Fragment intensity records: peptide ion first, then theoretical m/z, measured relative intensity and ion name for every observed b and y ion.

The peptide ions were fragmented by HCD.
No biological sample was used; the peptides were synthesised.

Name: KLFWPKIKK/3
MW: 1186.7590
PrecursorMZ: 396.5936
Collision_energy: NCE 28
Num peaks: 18
147.113 31 y1
242.186 18 b2
275.208 13 y2
307.223 18 y5^2
388.292 24 y3
389.255 4 b3
400.263 24 y6^2
457.287 3 b7^2
473.797 33 y7^2
516.387 19 y4
521.334 15 b8^2
530.339 69 y8^2
575.334 9 b4
613.440 100 y5
672.387 9 b5
799.519 37 y6
913.566 7 b7
946.587 7 y7

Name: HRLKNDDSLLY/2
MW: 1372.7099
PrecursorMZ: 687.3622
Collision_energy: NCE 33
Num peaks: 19
182.081 19 y1
294.167 16 b2
295.165 23 y2
382.712 4 b6^2
407.251 5 b3
440.225 14 b7^2
483.741 45 b8^2
484.240 16 y8^2
535.346 8 b4
540.283 100 b9^2
540.782 58 y9^2
596.825 32 b10^2
649.389 3 b5
764.416 15 b6
879.443 27 b7
966.475 11 b8
967.473 7 y8
1079.559 26 b9
1080.557 12 y9

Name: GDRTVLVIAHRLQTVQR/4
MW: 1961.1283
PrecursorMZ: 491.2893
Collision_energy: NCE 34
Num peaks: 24
175.119 8 y1
265.140 1 b5^2
303.178 2 y2
321.682 2 b6^2
329.157 2 b3
346.537 7 y8^3
370.216 6 y9^3
371.216 1 b7^2
407.911 6 y10^3
430.204 5 b4
440.933 2 y11^3
450.772 6 y7^2
503.294 3 y4
519.302 38 y8^2
529.273 25 b5
554.820 100 y9^2
611.362 87 y10^2
631.352 2 y5
642.357 43 b6
660.897 29 y11^2
717.439 5 y12^2
741.425 25 b7
744.436 4 y6
854.509 2 b8

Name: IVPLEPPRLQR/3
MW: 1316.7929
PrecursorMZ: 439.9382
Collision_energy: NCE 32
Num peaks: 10
175.119 8 y1
213.160 8 b2
303.178 2 y2
383.738 72 y6^2
416.262 2 y3
448.259 19 y7^2
504.801 44 y8^2
508.319 6 b9^2
553.327 100 y9^2
766.468 5 y6

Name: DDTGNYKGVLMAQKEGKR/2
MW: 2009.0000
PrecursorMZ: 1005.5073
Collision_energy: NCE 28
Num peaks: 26
175.119 23 y1
332.109 2 b3
360.235 14 y3
389.130 2 b4
489.278 7 y4
503.173 12 b5
608.845 2 y11^2
617.373 8 y5
666.237 16 b6
672.893 13 y12^2
745.432 7 y6
754.424 14 y13^2
794.332 2 b7
811.446 5 y14^2
816.469 13 y7
839.956 10 y15^2
851.353 6 b8
890.480 100 y16^2
947.509 20 y8
947.994 38 y17^2
950.421 12 b9
1060.593 27 y9
1063.505 4 b10
1159.662 6 y10
1216.683 47 y11
1344.778 11 y12

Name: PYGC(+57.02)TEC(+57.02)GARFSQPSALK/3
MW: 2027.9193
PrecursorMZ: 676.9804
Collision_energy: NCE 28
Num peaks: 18
147.113 5 y1
260.197 4 y2
261.123 15 b2
318.145 5 b3
331.234 1 y3
478.175 2 b4
515.319 6 y5
579.223 1 b5
581.322 2 y11^2
661.338 5 y12^2
725.859 4 y13^2
757.811 6 b13^2
776.383 12 y14^2
849.854 2 b15^2
856.398 10 y15^2
884.909 100 y16^2
941.914 3 b17^2
966.441 50 y17^2

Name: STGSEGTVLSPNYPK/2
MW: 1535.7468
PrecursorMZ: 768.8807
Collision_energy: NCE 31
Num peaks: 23
147.113 7 y1
189.087 18 b2
244.166 40 y2
246.108 5 b3
333.140 7 b4
407.229 20 y3
462.183 7 b5
519.205 1 b6
521.272 5 y4
618.325 100 y5
620.252 3 b7
646.330 1 y12^2
705.357 42 y6
719.321 3 b8
818.441 44 y7
832.405 6 b9
917.509 23 y8
1018.557 13 y9
1075.578 42 y10
1204.621 15 y11
1291.653 5 y12
1293.596 2 b13
1348.674 12 y13

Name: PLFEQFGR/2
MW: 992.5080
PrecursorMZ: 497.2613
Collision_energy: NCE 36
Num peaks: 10
175.119 9 y1
211.144 27 b2
232.140 4 y2
358.213 3 b3
379.209 8 y3
487.255 1 b4
507.267 20 y4
636.310 29 y5
783.378 100 y6
896.462 50 y7

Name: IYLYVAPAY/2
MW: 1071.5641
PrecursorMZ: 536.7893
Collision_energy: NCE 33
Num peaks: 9
182.081 100 y1
253.118 16 y2
277.155 48 b2
350.171 56 y3
390.239 25 b3
421.208 21 y4
553.302 11 b4
652.370 8 b5
723.408 13 b6

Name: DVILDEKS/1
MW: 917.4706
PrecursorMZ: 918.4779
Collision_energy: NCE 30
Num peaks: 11
215.103 57 b2
234.145 28 y2
328.187 100 b3
363.187 24 y3
441.271 15 b4
478.214 33 y4
556.298 13 b5
591.298 30 y5
685.340 9 b6
704.383 16 y6
813.435 5 b7

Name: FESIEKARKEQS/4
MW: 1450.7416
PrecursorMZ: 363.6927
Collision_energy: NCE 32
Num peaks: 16
106.050 74 y1
234.108 8 y2
240.133 48 y6^3
277.118 75 b2
359.696 18 y6^2
363.540 7 y9^3
364.150 23 b3
423.743 66 y7^2
488.265 100 y8^2
544.807 54 y9^2
545.306 39 b9^2
588.323 35 y10^2
647.347 11 y5
718.384 47 y6
846.479 22 y7
975.522 22 y8

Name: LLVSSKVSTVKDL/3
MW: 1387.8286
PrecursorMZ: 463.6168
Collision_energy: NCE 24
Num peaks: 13
227.175 28 b2
247.129 3 y2
326.244 2 b3
375.224 4 y3
445.271 1 y8^2
474.292 1 y4
488.787 4 y9^2
532.303 26 y10^2
575.340 2 y5
581.838 100 y11^2
638.380 17 y12^2
662.372 4 y6
761.440 2 y7